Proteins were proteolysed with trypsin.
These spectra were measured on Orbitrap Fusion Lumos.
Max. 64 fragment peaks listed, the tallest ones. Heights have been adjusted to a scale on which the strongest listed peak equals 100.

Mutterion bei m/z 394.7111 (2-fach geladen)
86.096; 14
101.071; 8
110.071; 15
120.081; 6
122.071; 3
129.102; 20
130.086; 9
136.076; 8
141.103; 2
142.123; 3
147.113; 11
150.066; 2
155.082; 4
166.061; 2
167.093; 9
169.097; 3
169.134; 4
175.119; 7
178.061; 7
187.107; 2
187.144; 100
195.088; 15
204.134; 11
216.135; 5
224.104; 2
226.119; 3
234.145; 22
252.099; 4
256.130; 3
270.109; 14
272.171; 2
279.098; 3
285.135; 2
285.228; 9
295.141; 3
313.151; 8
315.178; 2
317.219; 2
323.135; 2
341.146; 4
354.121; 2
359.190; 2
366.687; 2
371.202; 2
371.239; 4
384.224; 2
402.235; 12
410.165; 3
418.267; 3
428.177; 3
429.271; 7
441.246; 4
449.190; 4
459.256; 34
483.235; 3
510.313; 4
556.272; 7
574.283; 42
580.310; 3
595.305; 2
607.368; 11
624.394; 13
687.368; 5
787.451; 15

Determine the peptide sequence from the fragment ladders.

The uncharged mass of the precursor at m/z 394.7111 (2+) is 787.408 Da.

Series: y; read from: C-terminus; start: water plus a proton (19.018):
y1 147.113: +128.095 = K
y2 234.145: +87.032 = S
y4 402.235: +168.090 = tentatively A + P, order unknown
y5 459.256: +57.021 = G
y6 574.283: +115.027 = D
y7 687.368: +113.085 = L/I
How far from the last y ion to MH+? 101.05 = T

These singly charged ions give only part of the sequence: TLDG<gap 168.090>SK. Leu and Ile weigh the same, so both are written L.

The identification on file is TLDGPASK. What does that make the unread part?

Gap 168.090 -> PA (168.090)
The whole peptide comes to 787.408 Da, against 787.408 measured.

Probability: 0.99
Peak labels: 86.096 imm. L/I, 129.102 y1-H2O+, 130.086 y1-NH3+, 141.103 int(PA-CO), 147.113 y1+, 155.082 int(GP), 169.097 int(PA), 187.144 a2+, 216.135 y2-H2O+, 226.119 int(GPA), 234.145 y2+, 256.130 int(PAS), 270.109 int(DGP), 313.151 int(GPAS), 341.146 int(DGPA), 384.224 y4-H2O+, 402.235 y4+, 441.246 y5-H2O+, 459.256 y5+, 556.272 y6-H2O+, 574.283 y6+, 687.368 y7+